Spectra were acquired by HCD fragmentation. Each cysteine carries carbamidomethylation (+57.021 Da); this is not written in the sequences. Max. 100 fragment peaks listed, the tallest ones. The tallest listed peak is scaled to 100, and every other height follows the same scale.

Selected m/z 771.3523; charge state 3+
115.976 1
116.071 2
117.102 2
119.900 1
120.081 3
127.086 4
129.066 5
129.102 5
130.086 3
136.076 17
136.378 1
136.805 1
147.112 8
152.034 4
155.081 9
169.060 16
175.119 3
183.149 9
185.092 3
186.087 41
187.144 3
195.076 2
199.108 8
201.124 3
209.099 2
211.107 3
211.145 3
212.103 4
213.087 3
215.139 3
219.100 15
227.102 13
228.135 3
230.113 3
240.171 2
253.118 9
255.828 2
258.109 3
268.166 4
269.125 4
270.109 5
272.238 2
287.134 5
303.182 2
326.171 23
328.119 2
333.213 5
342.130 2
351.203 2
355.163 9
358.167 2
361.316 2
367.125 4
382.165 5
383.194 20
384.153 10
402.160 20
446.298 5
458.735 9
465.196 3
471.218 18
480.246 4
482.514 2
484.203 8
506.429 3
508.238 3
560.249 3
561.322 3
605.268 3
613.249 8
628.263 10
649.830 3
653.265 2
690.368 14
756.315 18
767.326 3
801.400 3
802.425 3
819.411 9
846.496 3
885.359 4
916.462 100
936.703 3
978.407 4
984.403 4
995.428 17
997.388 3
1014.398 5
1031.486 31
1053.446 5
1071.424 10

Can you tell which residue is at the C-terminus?
Lysine, symbol K.

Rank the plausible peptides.
GQTDPEQEEGPLDPEEDLSVK
Confidence: firm, 99%

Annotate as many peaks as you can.
| m/z | ion |
|---|---|
| 147.112 | y1 |
| 333.213 | y3 |
| 446.298 | y4 |
| 561.322 | y5 |
| 690.368 | y6 |
| 819.411 | y7 |
| 916.462 | y8 |
| 458.735 | y8++ |
| 1031.486 | y9 |
| 649.830 | y12++ |
| 186.087 | b2 |
| 287.134 | b3 |
| 402.160 | b4 |
| 628.263 | b6 |
| 756.315 | b7 |
| 885.359 | b8 |
| 1014.398 | b9 |
| 1071.424 | b10 |
| 129.102 | y1-H2O |
| 130.086 | y1-NH3 |
| 215.139 | y4-NH3++ |
| 801.400 | y7-H2O |
| 169.060 | b2-NH3 |
| 269.125 | b3-H2O |
| 270.109 | b3-NH3 |
| 384.153 | b4-H2O |
| 997.388 | b9-NH3 |
| 127.086 | internal GP-CO |
| 155.081 | internal GP |
| 183.149 | internal PL-CO |
| 185.092 | internal DP-CO |
| 199.108 | internal PE-CO |
| 201.124 | internal LS |
| 211.145 | internal PL |
| 212.103 | internal QT-H2O |
| 213.087 | internal DP |
| 227.102 | internal PE |
| 230.113 | internal QT |
| 258.109 | internal EQ |
| 268.166 | internal GPL |
| 326.171 | internal PLD |
| 342.130 | internal DPE |
| 355.163 | internal PEQ |
| 383.194 | internal GPLD |
| 484.203 | internal PEQE |
| 613.249 | internal PEQEE |

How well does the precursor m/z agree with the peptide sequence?
Compared with the calculated m/z (771.3519), the error amounts to +0.5 ppm.

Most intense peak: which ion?
That's y8 at m/z 916.462, in other words the last 8 residues (PEEDLSVK), charge 1+.